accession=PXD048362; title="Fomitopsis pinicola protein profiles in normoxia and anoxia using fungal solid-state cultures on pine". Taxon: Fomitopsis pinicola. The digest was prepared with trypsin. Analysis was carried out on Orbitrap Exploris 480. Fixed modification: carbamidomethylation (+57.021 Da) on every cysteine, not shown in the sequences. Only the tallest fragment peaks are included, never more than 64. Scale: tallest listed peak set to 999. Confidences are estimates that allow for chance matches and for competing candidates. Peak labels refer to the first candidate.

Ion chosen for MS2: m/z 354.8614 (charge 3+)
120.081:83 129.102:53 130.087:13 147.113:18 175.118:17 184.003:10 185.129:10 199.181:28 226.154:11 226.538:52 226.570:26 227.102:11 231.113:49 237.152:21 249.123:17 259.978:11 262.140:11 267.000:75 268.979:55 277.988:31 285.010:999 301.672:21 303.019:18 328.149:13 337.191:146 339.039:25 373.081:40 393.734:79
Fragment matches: 337.191 y6++ | 120.081 Imm-F | 393.734 y7++ | 237.152 y4++ | 301.672 y5++ | 175.118 y1 | 249.123 a2
Putative IDs:
- EFLAEAARR (very high)
Modified residues: none | Error: +0.5 ppm | Matched intensity: 20% | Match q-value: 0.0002 | From protein: Probable threonine--tRNA ligase, cytoplasmic (FOMPIDRAFT_1026618, S8F2H6) | Stretches of unproven order: E1-F2, A6-R8